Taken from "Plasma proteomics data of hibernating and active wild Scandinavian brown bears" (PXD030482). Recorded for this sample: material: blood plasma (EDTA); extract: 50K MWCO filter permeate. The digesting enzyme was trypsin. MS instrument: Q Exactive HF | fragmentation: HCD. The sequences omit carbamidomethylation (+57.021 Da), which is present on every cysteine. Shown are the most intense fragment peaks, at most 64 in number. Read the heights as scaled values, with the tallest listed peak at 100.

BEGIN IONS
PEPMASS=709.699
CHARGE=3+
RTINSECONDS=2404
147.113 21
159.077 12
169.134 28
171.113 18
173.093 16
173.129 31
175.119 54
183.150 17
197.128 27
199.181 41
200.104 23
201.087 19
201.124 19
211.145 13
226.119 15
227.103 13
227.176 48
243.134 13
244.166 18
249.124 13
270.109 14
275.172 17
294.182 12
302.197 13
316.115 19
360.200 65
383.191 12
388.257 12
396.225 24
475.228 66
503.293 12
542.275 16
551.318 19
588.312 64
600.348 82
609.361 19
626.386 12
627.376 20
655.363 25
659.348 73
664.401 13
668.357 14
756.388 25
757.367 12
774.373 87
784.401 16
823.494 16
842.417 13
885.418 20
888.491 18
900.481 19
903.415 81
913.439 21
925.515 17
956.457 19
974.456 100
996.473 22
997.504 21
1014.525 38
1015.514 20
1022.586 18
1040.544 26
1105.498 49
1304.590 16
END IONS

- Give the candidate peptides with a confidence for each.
  ILLQ(+0.98)GTPVAQMAEDAIDANR
Posterior probability: 0.90
Not ruled out: n/a

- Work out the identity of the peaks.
  974.456,y9
774.373,y7
903.415,y8
659.348,y6
475.228,y4
360.200,y3
588.312,y5
175.119,y1
1105.498,y10
227.176,b2
199.181,a2
169.134,internal PV-CO
197.128,internal PV
396.225,internal PVAQ
200.104,internal AQ
627.376,b6
609.361,b6-H2O
201.087,internal AE
316.115,internal AED
171.113,internal VA
1022.586,b10
1304.590,y12
173.093,internal AE-CO
823.494,b8
243.134,internal LQ(+0.98)
159.077,internal GT